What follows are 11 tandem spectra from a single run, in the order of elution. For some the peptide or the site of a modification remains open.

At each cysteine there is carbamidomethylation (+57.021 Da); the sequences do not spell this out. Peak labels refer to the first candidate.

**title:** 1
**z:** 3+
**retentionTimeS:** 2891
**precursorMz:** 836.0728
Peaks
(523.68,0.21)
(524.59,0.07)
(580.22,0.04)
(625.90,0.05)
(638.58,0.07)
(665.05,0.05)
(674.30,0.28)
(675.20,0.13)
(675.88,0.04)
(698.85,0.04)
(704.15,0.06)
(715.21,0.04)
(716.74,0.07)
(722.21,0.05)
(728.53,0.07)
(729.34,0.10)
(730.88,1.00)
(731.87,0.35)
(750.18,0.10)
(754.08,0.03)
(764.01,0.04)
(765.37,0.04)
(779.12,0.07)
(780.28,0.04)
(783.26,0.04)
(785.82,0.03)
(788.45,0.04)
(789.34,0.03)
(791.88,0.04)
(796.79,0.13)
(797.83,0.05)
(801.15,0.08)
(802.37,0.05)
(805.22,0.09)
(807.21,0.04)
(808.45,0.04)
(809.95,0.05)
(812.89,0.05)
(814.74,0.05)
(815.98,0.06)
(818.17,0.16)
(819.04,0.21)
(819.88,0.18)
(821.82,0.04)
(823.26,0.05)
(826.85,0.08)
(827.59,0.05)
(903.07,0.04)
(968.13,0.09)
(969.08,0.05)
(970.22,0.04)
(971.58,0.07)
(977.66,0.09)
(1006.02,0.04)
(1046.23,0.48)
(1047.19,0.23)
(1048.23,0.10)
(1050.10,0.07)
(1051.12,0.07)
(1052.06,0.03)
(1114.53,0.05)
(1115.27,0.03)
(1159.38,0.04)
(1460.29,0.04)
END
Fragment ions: 730.88 = b13^2, 1046.23 = y10, 674.30 = b12^2, 1047.19 = y10 13C, 523.68 = y10^2, 729.34 = y14^2
ID: SVEM(+15.99)HHEALPEALPGDNVGFNVK - likely

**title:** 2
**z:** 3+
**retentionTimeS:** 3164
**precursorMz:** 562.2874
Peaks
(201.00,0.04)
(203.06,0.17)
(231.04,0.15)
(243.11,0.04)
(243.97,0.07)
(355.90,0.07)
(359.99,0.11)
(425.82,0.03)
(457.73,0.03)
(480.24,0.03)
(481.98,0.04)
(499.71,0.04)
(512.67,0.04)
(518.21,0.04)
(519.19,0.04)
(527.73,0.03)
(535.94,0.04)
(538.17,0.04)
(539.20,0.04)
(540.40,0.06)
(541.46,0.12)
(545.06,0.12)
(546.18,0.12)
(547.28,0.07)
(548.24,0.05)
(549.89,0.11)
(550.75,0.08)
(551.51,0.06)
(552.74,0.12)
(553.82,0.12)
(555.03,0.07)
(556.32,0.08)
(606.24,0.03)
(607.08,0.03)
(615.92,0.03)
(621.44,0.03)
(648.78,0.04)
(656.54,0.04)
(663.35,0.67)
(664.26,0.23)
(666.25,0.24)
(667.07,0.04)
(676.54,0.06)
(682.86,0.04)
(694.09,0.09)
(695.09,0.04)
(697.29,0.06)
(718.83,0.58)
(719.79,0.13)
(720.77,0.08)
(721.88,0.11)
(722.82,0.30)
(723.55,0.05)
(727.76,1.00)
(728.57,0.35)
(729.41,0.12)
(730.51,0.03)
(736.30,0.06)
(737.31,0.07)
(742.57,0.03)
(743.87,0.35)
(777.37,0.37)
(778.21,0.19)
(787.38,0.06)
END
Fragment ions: 727.76 = y12^2, 663.35 = y11^2, 777.37 = y13^2, 203.06 = a2, 231.04 = b2, 359.99 = b3, 556.32 = precursor-H2O^3, 243.97 = y2, 425.82 = y7^2
ID: MVEPQHLDQLLHPQ - probable
PTMs: none
Share of listed intensity explained: 34%
Bonds covered: 5 of 13

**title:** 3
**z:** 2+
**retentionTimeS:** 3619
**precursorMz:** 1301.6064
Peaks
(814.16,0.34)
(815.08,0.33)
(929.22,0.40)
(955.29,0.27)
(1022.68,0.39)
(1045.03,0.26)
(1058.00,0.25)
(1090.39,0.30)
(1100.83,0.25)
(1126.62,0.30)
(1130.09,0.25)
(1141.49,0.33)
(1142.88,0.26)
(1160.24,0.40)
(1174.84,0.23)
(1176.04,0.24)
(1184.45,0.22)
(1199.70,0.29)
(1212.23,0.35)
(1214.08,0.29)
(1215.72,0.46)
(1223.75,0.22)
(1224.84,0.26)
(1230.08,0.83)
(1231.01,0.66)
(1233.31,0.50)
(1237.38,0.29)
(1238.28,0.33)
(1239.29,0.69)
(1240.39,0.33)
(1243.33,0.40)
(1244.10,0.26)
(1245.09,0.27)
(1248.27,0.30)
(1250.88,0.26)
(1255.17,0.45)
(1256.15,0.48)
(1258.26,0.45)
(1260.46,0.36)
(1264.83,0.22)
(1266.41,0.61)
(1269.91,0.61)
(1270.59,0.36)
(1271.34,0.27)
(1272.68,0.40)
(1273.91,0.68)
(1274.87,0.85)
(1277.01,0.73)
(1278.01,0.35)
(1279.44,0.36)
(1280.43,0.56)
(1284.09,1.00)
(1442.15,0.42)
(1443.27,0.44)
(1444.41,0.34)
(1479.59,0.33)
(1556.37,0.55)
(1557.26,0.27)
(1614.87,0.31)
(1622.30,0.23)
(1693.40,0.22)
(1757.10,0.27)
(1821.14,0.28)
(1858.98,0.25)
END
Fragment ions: 1230.08 = y13, 1239.29 = b11-NH3, 1231.01 = y13 13C, 1256.15 = b11, 1443.27 = y15 13C, 1442.15 = y15, 929.22 = y10, 1243.33 = y24^2, 1022.68 = y20^2, 814.16 = y9, 1240.39 = b11-NH3 13C, 1238.28 = b11-H2O, 1130.09 = y22^2
ID: DNLTLWTSDLPDEGDDAPKGDGAAK isolated at M+1 - likely

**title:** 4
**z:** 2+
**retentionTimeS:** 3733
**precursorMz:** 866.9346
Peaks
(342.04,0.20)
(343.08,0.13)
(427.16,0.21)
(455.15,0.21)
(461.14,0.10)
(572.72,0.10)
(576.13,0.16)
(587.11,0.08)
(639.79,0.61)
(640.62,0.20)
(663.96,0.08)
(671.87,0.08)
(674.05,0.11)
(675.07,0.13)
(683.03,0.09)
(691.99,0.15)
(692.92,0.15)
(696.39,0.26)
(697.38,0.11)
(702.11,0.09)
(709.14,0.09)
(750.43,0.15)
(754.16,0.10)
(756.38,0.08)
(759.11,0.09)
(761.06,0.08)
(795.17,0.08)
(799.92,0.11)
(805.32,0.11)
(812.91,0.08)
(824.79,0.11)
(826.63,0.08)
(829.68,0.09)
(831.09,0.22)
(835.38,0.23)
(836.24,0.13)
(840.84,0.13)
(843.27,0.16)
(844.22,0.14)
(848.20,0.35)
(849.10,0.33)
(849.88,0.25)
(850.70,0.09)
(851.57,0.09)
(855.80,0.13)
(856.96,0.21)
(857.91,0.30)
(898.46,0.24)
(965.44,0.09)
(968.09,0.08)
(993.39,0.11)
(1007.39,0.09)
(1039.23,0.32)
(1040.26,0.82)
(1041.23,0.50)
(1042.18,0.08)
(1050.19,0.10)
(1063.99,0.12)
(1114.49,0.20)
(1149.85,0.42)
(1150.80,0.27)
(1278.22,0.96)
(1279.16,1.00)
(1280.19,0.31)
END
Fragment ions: 1278.22 = y12, 639.79 = y12^2, 857.91 = precursor-H2O^2, 696.39 = y13^2, 427.16 = a4, 455.15 = b4, 342.04 = b3, 576.13 = y6, 1050.19 = y10, 461.14 = y5
ID: LIDIPMSNCIN(+0.98)SGIGK - possible; LIDIPMSN(+0.98)CINSGIGK - unlikely
These differ only in where the modification sits.

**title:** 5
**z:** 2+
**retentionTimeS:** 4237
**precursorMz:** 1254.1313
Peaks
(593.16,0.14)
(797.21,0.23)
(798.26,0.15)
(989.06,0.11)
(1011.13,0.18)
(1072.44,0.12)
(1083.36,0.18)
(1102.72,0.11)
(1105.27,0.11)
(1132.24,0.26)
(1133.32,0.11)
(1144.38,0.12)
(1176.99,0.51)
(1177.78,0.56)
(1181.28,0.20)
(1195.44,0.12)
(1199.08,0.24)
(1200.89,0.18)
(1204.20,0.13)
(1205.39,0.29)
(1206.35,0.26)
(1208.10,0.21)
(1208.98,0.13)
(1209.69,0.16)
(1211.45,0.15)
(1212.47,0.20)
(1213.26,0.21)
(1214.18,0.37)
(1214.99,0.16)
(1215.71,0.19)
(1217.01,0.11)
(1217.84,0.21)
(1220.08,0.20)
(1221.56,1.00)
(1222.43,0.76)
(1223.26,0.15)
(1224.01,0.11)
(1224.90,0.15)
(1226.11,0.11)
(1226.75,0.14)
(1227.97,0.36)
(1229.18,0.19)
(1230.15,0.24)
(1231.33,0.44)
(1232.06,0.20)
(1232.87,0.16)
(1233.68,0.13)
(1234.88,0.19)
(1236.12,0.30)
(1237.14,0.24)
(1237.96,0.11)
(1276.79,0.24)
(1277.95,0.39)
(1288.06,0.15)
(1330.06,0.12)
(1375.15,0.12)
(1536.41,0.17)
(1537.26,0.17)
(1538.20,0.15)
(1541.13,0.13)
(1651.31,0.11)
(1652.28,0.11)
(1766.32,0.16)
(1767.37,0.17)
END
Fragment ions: 1132.24 = b20^2, 1083.36 = y19^2, 593.16 = y5, 1204.20 = y21^2
ID: VIEGDLLDDYQSM(+15.99)TIGFHVIPK isolated at M+1 - possible

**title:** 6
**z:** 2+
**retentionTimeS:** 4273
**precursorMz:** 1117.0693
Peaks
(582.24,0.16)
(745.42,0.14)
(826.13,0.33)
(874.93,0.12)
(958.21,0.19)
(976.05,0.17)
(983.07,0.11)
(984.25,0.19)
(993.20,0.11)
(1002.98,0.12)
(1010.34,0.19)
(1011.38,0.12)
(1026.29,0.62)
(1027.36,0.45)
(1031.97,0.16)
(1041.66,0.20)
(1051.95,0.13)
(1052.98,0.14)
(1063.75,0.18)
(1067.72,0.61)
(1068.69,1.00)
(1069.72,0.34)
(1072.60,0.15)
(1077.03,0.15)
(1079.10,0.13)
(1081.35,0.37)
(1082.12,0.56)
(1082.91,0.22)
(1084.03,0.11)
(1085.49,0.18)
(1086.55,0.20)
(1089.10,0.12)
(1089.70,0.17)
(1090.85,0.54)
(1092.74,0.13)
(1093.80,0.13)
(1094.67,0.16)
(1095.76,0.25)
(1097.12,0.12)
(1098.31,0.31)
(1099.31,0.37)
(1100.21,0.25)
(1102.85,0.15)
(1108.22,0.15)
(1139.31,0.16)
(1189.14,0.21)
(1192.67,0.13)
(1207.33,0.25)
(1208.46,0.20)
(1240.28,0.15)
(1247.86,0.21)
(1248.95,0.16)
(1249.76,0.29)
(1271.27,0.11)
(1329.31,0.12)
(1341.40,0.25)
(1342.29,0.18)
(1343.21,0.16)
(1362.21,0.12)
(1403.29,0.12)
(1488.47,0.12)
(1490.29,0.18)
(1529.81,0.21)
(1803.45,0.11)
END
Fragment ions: 1026.29 = y10, 1067.72 = y20^2, 1027.36 = y10 13C, 826.13 = y8, 1207.33 = b11, 1341.40 = y13, 1208.46 = b11 13C, 1342.29 = y13 13C, 976.05 = b9-NH3, 582.24 = y6, 1139.31 = y11, 1240.28 = y12, 1488.47 = y14, 993.20 = b9
ID: VDTNSN(+0.98)LFTTITVDEPAPGLK - possible; VDTN(+0.98)SNLFTTITVDEPAPGLK - possible
These differ only in where the modification sits.

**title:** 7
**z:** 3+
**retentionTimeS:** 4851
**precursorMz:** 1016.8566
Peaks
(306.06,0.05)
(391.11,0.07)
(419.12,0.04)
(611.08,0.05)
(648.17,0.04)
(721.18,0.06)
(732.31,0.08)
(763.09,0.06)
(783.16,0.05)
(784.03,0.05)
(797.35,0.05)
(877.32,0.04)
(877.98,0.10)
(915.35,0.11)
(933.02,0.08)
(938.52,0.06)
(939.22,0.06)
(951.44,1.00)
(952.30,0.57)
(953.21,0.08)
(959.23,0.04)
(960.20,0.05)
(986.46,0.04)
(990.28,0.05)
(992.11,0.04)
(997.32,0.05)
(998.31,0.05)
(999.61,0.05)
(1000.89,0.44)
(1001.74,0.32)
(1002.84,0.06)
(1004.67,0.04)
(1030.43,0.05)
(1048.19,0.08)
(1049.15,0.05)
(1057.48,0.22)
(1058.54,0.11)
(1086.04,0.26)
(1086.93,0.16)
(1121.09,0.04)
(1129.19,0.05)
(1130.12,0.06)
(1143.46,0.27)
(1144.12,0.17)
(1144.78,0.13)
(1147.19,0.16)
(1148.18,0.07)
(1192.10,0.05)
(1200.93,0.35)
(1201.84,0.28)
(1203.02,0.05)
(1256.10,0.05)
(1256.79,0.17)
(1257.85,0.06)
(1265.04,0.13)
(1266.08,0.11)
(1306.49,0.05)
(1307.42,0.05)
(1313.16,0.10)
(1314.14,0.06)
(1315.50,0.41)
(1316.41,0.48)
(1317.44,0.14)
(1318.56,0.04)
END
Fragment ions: 951.44 = y17^2, 1316.41 = b25^2, 1000.89 = y18^2, 1315.50 = y24^2, 1200.93 = y22^2, 1143.46 = y21^2, 1086.04 = y20^2, 1057.48 = y19^2, 1147.19 = b11, 1265.04 = y23^2, 877.98 = b8, 1048.19 = b10, 1148.18 = b11 13C, 763.09 = b7, 1129.19 = b11-H2O, 611.08 = y5, 1049.15 = b10 13C, 783.16 = y7, 648.17 = b6, 419.12 = b4
ID: YAAITQDN(+0.98)GLVPIVEPEILLDGDHGIER - probable
PTMs: deamidation on N8
Share of listed intensity explained: 52%
Bonds covered: 11 of 27

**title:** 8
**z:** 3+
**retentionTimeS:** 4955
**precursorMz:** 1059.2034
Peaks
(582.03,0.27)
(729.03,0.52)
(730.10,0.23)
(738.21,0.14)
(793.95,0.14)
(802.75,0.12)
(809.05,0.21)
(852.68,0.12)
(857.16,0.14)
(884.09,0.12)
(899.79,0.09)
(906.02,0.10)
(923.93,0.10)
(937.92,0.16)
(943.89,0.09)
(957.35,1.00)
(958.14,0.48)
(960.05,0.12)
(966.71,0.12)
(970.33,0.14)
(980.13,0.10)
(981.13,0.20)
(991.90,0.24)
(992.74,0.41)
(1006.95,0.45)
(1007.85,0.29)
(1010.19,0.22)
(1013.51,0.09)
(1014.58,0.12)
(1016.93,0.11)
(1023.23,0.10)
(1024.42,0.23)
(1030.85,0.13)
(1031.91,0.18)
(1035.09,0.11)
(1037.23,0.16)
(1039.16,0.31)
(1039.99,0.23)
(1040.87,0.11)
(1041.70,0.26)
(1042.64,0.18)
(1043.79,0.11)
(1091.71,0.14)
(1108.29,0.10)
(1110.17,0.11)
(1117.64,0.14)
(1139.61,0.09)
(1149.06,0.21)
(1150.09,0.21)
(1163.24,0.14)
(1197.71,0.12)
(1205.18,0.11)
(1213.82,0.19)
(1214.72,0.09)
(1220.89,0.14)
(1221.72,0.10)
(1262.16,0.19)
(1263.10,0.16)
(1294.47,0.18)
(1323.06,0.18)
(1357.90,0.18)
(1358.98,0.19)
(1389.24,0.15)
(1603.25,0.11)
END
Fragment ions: 957.35 = y17^2, 1006.95 = y18^2, 802.75 = y14^2, 852.68 = y15^2 or y23^3, 906.02 = y24^3
ID: YAIICQEN(+0.98)GLVPIVEPEILVDGPHDIDR - likely; YAIICQ(+0.98)ENGLVPIVEPEILVDGPHDIDR - unlikely
These differ only in where the modification sits.

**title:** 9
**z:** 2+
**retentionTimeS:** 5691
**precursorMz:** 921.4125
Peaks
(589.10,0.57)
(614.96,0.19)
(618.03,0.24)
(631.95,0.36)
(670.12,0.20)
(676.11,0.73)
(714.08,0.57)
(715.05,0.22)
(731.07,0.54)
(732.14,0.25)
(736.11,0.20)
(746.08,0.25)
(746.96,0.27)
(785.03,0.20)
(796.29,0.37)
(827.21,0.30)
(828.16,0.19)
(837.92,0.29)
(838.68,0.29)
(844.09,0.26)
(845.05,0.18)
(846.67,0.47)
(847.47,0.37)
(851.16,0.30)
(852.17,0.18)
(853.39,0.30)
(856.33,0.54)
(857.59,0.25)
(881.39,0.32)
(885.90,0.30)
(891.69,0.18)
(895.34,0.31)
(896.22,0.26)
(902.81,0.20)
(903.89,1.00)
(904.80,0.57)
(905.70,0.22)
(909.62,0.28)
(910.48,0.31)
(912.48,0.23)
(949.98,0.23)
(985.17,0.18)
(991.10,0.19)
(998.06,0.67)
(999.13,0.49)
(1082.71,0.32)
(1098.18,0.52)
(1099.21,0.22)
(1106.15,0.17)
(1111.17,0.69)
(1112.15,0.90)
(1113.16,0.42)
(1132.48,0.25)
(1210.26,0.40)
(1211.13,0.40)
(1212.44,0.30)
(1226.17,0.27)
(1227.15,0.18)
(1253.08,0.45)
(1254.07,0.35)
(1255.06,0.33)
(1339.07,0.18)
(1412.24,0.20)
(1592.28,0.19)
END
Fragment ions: 1111.17 = y9, 998.06 = y8, 589.10 = y5, 714.08 = b7-NH3, 731.07 = b7, 999.13 = y8 13C, 1253.08 = b11, 1210.26 = y10, 631.95 = b6, 1254.07 = b11 13C, 851.16 = y7, 844.09 = b8, 732.14 = b7 13C, 715.05 = b7-NH3 13C, 736.11 = y6, 991.10 = b9, 614.96 = b6-NH3, 852.17 = y7 13C, 845.05 = b8 13C, 1106.15 = b10
ID: GNEMAEVLM(+15.99)DFPQLTM - possible

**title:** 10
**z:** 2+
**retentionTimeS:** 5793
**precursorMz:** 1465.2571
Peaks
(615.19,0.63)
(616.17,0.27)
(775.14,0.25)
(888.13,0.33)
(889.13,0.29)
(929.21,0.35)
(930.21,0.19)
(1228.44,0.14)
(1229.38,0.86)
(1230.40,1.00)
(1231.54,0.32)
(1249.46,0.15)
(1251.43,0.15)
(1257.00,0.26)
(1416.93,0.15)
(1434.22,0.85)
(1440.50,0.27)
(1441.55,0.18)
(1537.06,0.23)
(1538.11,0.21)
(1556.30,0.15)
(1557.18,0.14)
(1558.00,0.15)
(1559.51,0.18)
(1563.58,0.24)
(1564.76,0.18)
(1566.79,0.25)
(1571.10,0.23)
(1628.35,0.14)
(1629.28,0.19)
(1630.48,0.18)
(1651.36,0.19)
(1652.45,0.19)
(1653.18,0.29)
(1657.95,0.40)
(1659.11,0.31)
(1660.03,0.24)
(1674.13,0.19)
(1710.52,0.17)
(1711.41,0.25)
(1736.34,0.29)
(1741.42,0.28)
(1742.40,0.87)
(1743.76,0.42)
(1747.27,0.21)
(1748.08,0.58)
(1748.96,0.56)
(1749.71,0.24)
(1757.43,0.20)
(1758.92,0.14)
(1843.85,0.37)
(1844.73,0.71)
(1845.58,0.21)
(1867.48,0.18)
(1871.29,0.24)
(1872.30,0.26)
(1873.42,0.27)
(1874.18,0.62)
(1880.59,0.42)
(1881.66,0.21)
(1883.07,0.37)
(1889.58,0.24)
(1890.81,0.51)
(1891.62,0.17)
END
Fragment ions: 929.21 = y9, 888.13 = b9, 775.14 = b8, 930.21 = y9 13C
ID: AFADALDAIPMALAENSGLQPIETLSAAK isolated at M+1 - possible

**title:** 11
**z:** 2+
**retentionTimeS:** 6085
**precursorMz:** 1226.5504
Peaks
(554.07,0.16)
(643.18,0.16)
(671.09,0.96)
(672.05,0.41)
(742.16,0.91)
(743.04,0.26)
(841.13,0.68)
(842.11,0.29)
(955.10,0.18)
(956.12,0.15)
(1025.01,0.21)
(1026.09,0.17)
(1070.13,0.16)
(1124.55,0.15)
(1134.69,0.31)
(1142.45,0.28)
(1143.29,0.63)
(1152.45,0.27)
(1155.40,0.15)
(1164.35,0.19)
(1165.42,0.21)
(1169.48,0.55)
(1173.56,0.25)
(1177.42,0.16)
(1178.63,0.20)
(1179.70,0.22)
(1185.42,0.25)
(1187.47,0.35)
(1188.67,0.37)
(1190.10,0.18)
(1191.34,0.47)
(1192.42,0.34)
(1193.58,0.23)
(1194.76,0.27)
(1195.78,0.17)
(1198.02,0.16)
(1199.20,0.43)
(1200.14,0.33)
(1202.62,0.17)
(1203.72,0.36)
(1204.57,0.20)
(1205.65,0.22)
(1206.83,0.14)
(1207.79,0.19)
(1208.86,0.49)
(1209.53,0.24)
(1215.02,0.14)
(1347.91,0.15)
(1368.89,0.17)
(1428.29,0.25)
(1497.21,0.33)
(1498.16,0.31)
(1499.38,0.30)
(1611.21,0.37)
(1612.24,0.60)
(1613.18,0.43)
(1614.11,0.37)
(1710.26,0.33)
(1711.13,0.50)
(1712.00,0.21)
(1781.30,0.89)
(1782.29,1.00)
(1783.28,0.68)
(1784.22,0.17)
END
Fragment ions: -
ID: no reliable match

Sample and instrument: Proteolytic enzyme: trypsin. Fragmentation = CID. Fragment masses are of low resolution, good to about 0.5 m/z.